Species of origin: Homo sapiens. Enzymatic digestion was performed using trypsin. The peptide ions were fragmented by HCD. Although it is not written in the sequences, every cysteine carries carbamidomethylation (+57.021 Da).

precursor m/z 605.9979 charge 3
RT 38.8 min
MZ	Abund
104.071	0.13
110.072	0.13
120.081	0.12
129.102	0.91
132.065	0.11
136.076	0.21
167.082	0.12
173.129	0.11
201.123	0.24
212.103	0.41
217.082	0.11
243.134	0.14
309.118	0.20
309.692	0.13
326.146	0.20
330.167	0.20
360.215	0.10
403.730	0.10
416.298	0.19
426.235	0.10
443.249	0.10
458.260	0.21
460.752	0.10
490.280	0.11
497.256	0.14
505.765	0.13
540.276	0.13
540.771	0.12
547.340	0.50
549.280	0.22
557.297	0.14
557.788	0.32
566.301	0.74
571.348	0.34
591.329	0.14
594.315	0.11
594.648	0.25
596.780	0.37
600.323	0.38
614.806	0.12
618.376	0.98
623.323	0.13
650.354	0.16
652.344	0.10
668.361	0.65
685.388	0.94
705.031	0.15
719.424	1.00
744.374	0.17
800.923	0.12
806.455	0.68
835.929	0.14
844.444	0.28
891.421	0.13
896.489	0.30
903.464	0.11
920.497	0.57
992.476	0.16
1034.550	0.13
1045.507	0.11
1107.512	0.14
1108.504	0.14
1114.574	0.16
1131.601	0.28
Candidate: KSLELNPNNSTAMLRK 99%
Theoretical neutral mass: 1814.9673 Da
Mass error: +2.5 ppm
Organism: Homo sapiens
Precursor neutral mass: 1814.972 Da
Order not fixed by the main ion series: L3-E4, L14-K16
Matched peaks:
y3 416.298
y4 547.340
y5 618.376
y5^2 309.692
y6 719.424
y6^2 360.215
y7 806.455
y7^2 403.730
y8 920.497
y8^2 460.752
y9 1034.550
y10 1131.601
y10^2 566.301
y11^2 623.323
y14^2 800.923
y15^2 844.444
b4 458.260
b5 571.348
b6 685.388
b8 896.489
b9^2 505.765
b10^2 549.280
y1-H2O 129.102
y8-NH3 903.464
y10-NH3 1114.574
y10-H2O^2 557.297
y10-NH3^2 557.788
y11-NH3^2 614.806
y15-NH3^2 835.929
b6-NH3 668.361
b9-NH3^2 497.256
b10-H2O^2 540.276
b10-NH3^2 540.771
parent-NH3^3 600.323
int SL-CO 173.129
int SL 201.123
int NP 212.103
int LE 243.134
int NPN 326.146
int SLE 330.167
int SLEL 443.249